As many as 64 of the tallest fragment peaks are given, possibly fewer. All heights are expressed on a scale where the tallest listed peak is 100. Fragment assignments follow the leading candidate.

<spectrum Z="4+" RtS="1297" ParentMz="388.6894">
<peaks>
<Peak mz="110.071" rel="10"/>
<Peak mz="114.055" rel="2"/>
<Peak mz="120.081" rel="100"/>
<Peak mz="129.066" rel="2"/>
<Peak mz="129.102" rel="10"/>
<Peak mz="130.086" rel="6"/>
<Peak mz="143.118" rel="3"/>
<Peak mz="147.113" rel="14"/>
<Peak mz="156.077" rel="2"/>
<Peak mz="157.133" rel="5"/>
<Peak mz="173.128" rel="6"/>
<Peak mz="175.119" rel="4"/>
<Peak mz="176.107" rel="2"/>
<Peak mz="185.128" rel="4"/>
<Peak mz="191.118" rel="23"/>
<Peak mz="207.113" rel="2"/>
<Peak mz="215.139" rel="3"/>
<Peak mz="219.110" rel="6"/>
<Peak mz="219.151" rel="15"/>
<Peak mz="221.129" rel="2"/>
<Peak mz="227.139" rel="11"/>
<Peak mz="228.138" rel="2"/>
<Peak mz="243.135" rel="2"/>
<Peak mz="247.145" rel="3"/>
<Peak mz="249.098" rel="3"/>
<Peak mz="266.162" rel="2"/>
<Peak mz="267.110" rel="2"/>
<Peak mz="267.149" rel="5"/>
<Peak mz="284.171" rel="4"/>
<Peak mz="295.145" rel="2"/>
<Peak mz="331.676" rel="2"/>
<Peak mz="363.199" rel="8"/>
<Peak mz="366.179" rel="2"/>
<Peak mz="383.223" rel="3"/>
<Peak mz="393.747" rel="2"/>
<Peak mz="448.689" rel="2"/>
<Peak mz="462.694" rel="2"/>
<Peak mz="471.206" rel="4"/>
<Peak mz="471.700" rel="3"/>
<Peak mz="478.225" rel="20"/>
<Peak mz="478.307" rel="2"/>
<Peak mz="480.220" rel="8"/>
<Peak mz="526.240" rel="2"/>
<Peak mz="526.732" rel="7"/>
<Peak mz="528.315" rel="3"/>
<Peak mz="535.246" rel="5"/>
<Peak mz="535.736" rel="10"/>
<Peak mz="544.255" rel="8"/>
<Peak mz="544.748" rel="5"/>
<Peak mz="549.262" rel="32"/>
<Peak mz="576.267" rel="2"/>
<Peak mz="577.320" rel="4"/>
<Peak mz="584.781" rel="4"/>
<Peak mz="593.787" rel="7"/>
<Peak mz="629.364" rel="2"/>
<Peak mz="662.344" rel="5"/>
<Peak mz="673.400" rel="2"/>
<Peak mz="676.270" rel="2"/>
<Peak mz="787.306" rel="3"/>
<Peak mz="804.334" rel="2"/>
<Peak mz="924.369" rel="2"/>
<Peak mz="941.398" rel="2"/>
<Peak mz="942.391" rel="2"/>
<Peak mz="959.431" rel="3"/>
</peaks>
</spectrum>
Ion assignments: 110.07 is imm H | 120.08 is imm F | 129.10 is y1-H2O | 130.09 is y1-NH3 | 147.11 is y1 | 191.12 is a2 | 207.11 is y3 2+ | 219.11 is b2 | 219.15 is internal-FV-CO | 247.15 is internal-FV | 249.10 is internal-EH-H2O | 266.16 is y2-H2O | 267.11 is internal-EH | 267.15 is y2-NH3 | 284.17 is y2 | 295.15 is internal-FF | 366.18 is b3 | 471.70 is y7-NH3 2+ | 480.22 is y7 2+ | 535.25 is y8-H2O 2+ | 535.74 is y8-NH3 2+ | 544.26 is y8 2+ | 584.78 is y9-H2O 2+ | 593.79 is y9 2+ | 942.39 is y7-NH3 | 959.43 is y7
Possible identities:
1. AFFVQTC(cam)REEHK [very strong]
Modifications: carbamidomethylation on C7; Mass error: -1.0 ppm; Cleavages seen: 7 of 11; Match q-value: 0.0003; Neutral mass: 1550.728 Da; Termini: one end was not made by the enzyme; Order taken from the database: A1-F2, T6-E9

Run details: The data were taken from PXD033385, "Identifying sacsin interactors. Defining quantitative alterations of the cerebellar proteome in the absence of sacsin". The study's record names Homo sapiens and Mus musculus. Sample details: strain: C57BL/6; material: cerebellum; genotype: Sacs knockout; extract: whole tissue lysate (8 M urea); method: Orbitrap Exploris 480. Digested with trypsin. Fragmented by HCD.